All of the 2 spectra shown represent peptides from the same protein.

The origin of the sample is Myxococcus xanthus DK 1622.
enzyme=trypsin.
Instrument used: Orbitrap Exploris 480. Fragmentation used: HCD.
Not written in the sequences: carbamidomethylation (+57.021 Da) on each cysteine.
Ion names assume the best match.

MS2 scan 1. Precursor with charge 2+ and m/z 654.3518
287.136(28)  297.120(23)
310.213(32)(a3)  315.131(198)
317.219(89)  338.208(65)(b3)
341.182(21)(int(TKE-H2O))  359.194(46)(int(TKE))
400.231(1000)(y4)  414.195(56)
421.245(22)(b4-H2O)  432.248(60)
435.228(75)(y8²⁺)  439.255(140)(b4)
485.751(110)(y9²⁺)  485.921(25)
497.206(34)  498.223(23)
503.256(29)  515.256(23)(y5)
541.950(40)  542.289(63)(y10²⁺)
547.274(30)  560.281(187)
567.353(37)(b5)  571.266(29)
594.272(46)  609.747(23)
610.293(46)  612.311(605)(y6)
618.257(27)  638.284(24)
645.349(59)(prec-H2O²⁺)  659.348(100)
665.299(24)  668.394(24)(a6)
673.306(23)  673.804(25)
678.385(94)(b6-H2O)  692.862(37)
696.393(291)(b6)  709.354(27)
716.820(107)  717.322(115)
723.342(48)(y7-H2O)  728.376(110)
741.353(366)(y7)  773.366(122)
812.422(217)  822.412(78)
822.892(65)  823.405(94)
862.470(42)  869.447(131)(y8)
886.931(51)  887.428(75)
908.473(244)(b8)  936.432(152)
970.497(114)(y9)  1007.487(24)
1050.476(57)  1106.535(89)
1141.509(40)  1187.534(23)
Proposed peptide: (-17.03)-QLITKEPDPAGR
Certainty: confident, 99%
Lower-ranked matches: none
Looks chimeric with: NAHSATTWSGQYVGGAEAR, 3+, precursor 654.97. Ions: 503.256 -> y5; 560.281 -> y6; 659.348 -> y7; 822.412 -> y8; 1007.487 -> y10; 1141.509 -> b11

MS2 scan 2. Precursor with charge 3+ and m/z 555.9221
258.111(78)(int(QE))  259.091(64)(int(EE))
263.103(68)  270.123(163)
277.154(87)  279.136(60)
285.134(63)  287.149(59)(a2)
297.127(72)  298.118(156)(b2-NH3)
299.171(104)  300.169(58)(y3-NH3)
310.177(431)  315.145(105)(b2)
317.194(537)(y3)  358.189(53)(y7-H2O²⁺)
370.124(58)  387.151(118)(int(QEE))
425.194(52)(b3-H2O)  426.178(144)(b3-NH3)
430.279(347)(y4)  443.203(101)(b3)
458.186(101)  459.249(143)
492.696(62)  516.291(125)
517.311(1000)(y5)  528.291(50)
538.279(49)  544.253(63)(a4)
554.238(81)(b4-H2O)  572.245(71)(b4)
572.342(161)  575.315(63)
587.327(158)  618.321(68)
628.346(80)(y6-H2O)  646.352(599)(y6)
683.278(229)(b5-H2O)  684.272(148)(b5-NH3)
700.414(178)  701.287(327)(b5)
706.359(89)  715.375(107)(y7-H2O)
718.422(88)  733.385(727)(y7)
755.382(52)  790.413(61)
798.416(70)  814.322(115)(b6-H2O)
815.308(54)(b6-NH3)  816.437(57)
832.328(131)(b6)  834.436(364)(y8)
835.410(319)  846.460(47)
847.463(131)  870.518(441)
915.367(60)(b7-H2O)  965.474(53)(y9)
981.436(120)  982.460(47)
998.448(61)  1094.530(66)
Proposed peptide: QWQEEMTSESLAAR
Certainty: confident, 99%
Lower-ranked matches: none

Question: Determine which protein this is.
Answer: Uncharacterized protein (MXAN_0810, Q1DE50).

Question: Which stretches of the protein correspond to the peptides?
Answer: QLITKEPDPAGR (15-26), QWQEEMTSESLAAR (57-70).

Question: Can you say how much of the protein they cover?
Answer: Covered: 26 of 97 residues = 27%.